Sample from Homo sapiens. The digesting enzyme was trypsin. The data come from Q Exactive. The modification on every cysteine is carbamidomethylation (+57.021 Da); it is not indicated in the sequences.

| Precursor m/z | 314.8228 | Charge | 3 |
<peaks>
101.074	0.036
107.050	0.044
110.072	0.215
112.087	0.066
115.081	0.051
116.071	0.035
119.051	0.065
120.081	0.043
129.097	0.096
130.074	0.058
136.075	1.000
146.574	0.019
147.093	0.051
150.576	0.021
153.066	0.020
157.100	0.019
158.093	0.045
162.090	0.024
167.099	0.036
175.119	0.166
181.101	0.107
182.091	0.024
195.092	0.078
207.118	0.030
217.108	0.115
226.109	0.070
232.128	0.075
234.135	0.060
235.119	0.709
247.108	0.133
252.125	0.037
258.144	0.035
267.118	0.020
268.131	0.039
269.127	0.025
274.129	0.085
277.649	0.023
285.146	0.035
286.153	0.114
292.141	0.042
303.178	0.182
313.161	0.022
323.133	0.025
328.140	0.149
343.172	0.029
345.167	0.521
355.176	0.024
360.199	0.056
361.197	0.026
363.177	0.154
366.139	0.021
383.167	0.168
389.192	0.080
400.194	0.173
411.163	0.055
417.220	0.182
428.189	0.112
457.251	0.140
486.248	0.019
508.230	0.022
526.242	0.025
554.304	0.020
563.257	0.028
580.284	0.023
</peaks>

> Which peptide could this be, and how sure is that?
- HPQYNQR (0.99)

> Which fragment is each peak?
H immonium: 110.072
R-NH3 immonium: 112.087
Y immonium: 136.075
y1-NH3: 158.093
y1: 175.119
b3^2: 182.091
b2-H2O: 217.108
b2: 235.119
y2-NH3: 286.153
y2: 303.178
b3-H2O: 345.167
b3: 363.177
y3-NH3: 400.194
y3: 417.220
b4-H2O: 508.230
b4: 526.242
y4-NH3: 563.257
y4: 580.284

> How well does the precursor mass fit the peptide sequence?
The computed m/z is 314.8229; the error is therefore -0.2 ppm.

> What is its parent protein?
Cathepsin G (CTSG, P08311), residues 97 to 103.

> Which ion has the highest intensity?
m/z 136.075 = Y immonium; the immonium ion of tyrosine.

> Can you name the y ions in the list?
y1, y2, y3 and y4.